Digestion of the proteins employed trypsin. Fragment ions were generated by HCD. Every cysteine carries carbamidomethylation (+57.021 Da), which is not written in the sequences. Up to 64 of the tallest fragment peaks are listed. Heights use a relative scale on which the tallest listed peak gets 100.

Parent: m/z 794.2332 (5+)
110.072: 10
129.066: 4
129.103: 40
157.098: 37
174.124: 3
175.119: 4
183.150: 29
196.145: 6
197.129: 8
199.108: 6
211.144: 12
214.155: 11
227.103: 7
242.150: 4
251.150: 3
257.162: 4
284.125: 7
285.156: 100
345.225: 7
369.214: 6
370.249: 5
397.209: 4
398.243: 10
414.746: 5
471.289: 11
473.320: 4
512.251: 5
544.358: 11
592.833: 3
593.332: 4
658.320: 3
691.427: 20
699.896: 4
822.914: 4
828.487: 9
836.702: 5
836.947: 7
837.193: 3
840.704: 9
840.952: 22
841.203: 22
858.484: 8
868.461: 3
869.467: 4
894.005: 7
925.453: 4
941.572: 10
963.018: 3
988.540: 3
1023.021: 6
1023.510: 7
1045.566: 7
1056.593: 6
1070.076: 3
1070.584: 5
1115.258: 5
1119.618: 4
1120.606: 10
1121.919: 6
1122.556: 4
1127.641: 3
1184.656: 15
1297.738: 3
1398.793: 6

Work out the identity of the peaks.
175.119 y1 +R; 345.225 y3 +GL; 473.320 y4 +K; 544.358 y5 +A; 691.427 y6 +F; 828.487 y7 +H; 414.746 y7^2+; 941.572 y8 +L; 471.289 y8^2+; 1056.593 y9 +D; 1127.641 y10 +A; 1184.656 y11 +G; 592.833 y11^2+; 1297.738 y12 +I; 1398.793 y13 +T; 699.896 y13^2+; 858.484 y16^2+ +GFL; 894.005 y17^2+ +A; 1070.076 y20^2+ +TNH; 1119.618 y21^2+ +V; 868.461 y24^3+ +HEV; 988.540 y27^3+ +NFV; 1120.606 y31^3+; 157.098 b2 +GV; 285.156 b3 +Q; 398.243 b4 +I; 129.103 a2; 257.162 a3; 129.066 AG internal; 183.150 IP-CO internal; 199.108 PE-CO internal; 211.144 IP internal; 214.155 QI-CO internal; 227.103 PE internal; 242.150 QI internal; 251.150 LH internal; 284.125 PEG internal; 397.209 LPEG internal; 658.320 PEGINF internal; 110.072 immonium H; 593.332 y11^2+ M+1; 1070.584 y20^2+ M+1

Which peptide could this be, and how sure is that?
GVQIPLPEGINFVHEVVTNHAGFLTIGADLHFAKGLR
Posterior probability: 0.99